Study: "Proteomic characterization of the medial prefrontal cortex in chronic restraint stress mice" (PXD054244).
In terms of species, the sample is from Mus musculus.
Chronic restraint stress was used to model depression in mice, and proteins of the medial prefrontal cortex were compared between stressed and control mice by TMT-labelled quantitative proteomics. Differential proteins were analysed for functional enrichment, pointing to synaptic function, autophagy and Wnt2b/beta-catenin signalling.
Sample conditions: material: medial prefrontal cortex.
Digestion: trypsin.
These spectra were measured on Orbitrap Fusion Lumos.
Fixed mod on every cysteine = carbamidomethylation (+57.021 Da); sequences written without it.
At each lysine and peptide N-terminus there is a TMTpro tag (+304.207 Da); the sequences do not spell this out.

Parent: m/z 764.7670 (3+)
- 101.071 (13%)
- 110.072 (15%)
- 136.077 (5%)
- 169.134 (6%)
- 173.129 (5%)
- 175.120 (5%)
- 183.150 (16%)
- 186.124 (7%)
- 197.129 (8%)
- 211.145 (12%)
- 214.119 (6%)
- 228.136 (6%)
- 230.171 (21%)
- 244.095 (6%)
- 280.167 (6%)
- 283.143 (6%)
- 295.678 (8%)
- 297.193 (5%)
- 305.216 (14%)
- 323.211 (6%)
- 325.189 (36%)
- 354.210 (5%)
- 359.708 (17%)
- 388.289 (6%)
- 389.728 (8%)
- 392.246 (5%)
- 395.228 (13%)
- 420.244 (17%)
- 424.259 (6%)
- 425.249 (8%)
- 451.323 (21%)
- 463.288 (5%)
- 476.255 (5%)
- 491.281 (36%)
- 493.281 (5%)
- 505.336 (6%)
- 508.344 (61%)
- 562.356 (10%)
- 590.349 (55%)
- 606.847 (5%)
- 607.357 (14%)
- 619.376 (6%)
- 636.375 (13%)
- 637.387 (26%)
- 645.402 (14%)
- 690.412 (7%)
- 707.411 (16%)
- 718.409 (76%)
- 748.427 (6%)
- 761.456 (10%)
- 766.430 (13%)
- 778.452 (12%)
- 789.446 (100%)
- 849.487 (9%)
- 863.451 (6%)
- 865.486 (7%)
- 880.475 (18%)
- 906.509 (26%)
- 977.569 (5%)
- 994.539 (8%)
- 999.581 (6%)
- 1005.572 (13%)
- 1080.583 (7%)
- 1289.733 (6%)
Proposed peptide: DAVQAPLNVSLNEEGK, probability 99%
Modifications: only the fixed ones | Molecular formula: C87[13C]14H168N22[15N]4O33 | Calculated monoisotopic mass: 2291.2618 Da | Matched intensity: 65% | Backbone bonds with an ion: 12 of 15 | Neutral mass: 2291.279 Da
Peaks accounted for: imm(Q) = 101.07, internal PL-CO = 183.15, internal NV-CO = 186.12, internal PL = 211.15, internal NV = 214.12, internal VQ = 228.14, internal NE = 244.10, whole tag = 305.22, internal PLN = 325.19, a1 = 392.25, b1 = 420.24, internal PLNV = 424.26, y1 = 451.32, a2 = 463.29, b2 = 491.28, y2 = 508.34, a3 = 562.36, b3 = 590.35, y3-H2O = 619.38, y3 = 637.39, a4 = 690.41, b4 = 718.41, a5 = 761.46, y4 = 766.43, b5 = 789.45, y5-NH3 = 863.45, y5 = 880.48, b7 = 999.58, y7 = 1080.58
Probable second peptide in the scan: SIMAAAGVPVVEGYHGK, charge 3, m/z 765.44; its peaks: b2 = 505.34, b3 = 636.38, y3 = 645.40, b4 = 707.41, b5 = 778.45, b6 = 849.49, y5 = 865.49, b7 = 906.51, y6 = 994.54, b8 = 1005.57